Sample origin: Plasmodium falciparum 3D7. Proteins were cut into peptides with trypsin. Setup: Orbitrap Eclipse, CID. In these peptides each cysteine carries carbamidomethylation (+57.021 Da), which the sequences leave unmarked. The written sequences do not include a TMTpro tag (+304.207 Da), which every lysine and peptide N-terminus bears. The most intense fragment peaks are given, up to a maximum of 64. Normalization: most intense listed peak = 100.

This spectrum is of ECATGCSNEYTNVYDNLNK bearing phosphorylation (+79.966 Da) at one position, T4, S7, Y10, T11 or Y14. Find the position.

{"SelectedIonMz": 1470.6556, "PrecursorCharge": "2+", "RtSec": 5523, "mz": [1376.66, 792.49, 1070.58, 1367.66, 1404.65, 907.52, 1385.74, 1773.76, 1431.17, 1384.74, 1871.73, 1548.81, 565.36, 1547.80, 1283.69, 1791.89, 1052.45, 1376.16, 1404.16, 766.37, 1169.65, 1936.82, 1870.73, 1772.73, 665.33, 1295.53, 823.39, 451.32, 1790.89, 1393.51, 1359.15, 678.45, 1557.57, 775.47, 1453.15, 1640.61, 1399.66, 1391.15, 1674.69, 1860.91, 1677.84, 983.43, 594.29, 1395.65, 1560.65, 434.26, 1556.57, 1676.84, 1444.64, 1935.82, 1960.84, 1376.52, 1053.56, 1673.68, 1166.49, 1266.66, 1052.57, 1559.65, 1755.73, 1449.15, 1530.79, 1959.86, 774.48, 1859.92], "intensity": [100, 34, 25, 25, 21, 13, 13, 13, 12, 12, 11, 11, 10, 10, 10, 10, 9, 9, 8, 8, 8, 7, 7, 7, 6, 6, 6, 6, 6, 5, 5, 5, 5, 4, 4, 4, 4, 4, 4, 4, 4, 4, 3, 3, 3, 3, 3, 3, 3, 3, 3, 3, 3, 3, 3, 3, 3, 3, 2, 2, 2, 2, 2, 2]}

The modified residue is S7: ECATGCS[Phospho]NEYTNVYDNLNK. Compatible with b4 at 766.37, b5 at 823.39 and b6 at 983.43: S7. Not compatible: T4. Looking at b9 at 1393.51, y10 at 1547.80 and y12 at 1790.89, the match is with S7, not with Y10. With the modification on S7 there is a fit to y9 at 1384.74, y10 at 1547.80 and y12 at 1790.89; with it on T11 there is not.

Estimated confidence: 99%
Fragment assignments: 434.26 b1, 451.32 y1, 565.36 y2, 594.29 b2, 665.33 b3, 678.45 y3, 766.37 b4, 774.48 y4-H2O, 775.47 y4-NH3, 792.49 y4, 823.39 b5, 907.52 y5, 983.43 b6, 1052.45 b7-H3PO4, 1052.57 y6-H2O, 1053.56 y6-NH3, 1070.58 y6, 1166.49 b8-H3PO4, 1169.65 y7, 1266.66 y8-NH3, 1283.69 y8, 1295.53 b9-H3PO4, 1384.74 y9, 1385.74 y9 M+1, 1393.51 b9, 1530.79 y10-NH3, 1547.80 y10, 1548.81 y10 M+1, 1556.57 b10, 1557.57 b10 M+1, 1559.65 b11-H3PO4, 1560.65 b11-H3PO4 M+1, 1673.68 b12-H3PO4, 1674.69 b12-H3PO4 M+1, 1676.84 y11, 1677.84 y11 M+1, 1790.89 y12, 1791.89 y12 M+1, 1859.92 y13-H3PO4, 1860.91 y13-H3PO4 M+1, 1870.73 b13, 1871.73 b13 M+1, 1935.82 b14-H3PO4